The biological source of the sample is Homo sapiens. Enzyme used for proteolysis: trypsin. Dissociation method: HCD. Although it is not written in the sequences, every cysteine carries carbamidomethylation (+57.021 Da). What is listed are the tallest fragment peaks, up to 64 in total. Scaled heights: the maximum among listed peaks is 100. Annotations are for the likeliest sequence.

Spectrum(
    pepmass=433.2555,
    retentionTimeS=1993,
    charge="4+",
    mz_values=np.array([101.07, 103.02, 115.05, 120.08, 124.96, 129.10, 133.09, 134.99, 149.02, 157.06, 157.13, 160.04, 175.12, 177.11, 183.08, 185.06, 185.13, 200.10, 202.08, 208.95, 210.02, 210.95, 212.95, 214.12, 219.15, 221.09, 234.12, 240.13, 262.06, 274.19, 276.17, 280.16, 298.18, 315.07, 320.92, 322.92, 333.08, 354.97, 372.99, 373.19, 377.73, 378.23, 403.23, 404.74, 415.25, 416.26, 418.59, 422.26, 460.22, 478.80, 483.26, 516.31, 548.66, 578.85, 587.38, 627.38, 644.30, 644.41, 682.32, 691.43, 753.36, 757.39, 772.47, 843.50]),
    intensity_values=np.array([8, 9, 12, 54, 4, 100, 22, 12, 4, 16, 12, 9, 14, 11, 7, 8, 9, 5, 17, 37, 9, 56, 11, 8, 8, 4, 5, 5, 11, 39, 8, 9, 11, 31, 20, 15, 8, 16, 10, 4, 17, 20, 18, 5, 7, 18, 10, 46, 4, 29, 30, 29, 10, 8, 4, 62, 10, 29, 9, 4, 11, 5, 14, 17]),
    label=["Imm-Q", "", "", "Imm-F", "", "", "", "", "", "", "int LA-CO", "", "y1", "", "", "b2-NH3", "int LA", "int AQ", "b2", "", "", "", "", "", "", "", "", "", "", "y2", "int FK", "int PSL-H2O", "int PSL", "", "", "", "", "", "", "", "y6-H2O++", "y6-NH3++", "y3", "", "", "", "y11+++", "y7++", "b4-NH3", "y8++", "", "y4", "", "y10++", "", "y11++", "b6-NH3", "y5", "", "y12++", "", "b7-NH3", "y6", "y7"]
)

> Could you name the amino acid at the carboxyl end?
Arginine, symbol R.

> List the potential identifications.
SNFKPSLLAQKIEVR
Estimated confidence: confident, 99%
Alternative assignments: none in contention

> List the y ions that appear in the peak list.
y1, y2, y3, y4, y5, y6, y7, y8, y10, y11 and y12.

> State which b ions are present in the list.
b2.

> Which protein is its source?
AP-2 complex subunit mu (AP2M1, Q96CW1), residues 309 to 323.